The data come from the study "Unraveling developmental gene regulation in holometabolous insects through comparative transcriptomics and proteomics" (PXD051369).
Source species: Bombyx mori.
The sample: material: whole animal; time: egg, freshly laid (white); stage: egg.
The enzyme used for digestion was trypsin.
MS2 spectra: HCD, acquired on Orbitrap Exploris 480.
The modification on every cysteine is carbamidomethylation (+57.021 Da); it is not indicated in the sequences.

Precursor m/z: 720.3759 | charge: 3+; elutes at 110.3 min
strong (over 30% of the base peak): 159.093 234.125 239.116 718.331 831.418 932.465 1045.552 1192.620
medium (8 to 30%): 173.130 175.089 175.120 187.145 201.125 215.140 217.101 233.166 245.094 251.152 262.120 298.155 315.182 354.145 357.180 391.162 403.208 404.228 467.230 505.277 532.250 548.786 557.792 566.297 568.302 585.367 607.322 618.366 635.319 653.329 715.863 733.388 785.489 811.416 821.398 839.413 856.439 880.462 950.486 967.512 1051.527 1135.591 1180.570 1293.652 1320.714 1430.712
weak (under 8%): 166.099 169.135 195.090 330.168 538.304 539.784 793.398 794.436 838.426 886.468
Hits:
1. HTDLVSWKFITLWENNR (near certain, 99%)
Mods: none | Molecular formula: C100H147N27O27 | Precursor mass error: +4.6 ppm | Explained intensity: 57% | Backbone bonds with an ion: 14 of 16 | Protein match: Low molecular mass lipoprotein PBMHP-12 (P09335) | Location: 146-162 | Taxon: Bombyx mori | Neutral mass: 2158.106 Da
Fragment annotation: 175.120 y1; 403.208 y3; 532.250 y4; 718.331 y5; 831.418 y6; 932.465 y7; 1045.552 y8; 1192.620 y9; 1320.714 y10; 239.116 b2; 354.145 b3; 467.230 b4; 566.297 b5; 653.329 b6; 839.413 b7; 967.512 b8; 557.792 b9^2; 635.319 b6-18; 821.398 b7-18; 950.486 b8-17; 548.786 b9-18^2; 538.304 a5; 811.416 a7; 187.145 int. IT-28; 215.140 int. IT; 315.182 int. WK; 330.168 int. TDL; 159.093 immonium W
Another precursor seems to contribute: NFELNIHLEGNFDLTGATR, 3+, precursor 721.03. Ions: 262.120 b2; 391.162 b3; 404.228 y4; 505.277 y5; 618.366 y6; 733.388 y7; 880.462 y8; 1051.527 y10; 1180.570 y11; 1293.652 y12; 1430.712 y13